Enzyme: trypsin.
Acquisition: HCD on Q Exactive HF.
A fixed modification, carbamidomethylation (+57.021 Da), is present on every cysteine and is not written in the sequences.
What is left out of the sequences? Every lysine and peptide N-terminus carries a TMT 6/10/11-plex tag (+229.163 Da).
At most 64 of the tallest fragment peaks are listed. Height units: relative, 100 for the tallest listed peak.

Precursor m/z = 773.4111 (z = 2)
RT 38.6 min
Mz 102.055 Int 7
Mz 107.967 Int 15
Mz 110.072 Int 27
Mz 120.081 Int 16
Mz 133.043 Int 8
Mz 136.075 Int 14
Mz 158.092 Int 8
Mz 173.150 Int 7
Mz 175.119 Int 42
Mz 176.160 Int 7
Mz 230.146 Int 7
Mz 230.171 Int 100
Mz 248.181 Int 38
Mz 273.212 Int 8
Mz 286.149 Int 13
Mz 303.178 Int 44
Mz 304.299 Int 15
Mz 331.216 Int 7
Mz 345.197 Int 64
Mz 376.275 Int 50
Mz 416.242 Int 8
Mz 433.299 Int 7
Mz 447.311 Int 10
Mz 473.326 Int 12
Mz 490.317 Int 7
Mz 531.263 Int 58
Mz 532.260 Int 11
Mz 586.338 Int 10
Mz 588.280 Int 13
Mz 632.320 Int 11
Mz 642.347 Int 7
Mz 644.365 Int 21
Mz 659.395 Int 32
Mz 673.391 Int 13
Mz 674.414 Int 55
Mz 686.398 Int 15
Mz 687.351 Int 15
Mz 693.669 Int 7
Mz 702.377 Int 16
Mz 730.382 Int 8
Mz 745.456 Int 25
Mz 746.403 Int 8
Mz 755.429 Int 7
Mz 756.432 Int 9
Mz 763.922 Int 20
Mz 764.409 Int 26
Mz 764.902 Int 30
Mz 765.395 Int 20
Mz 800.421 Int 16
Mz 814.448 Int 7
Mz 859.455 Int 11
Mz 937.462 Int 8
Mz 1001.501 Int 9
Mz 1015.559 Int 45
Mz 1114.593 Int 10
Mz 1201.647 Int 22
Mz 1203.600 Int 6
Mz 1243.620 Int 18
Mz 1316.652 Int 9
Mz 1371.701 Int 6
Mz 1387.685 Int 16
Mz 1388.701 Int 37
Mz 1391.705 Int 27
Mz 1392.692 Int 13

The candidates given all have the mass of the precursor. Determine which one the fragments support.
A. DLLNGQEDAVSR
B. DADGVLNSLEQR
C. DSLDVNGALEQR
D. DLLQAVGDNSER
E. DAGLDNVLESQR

B; DADGVLNSLEQR.

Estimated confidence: almost certain, 99%
Assignments: 230.171 -> whole tag, 345.197 -> b1, 531.263 -> b3, 1015.559 -> y9, 303.178 -> y2, 175.119 -> y1, 764.902 -> precursor-NH3^2, 764.409 -> precursor-H2O^2, 1243.620 -> b10, 800.421 -> b6, 687.351 -> b5, 588.280 -> b4, 286.149 -> y2-NH3, 859.455 -> y7, 1114.593 -> b9, 1001.501 -> b8, 416.242 -> b2, 158.092 -> y1-NH3, 102.055 -> Imm-E, 1371.701 -> b11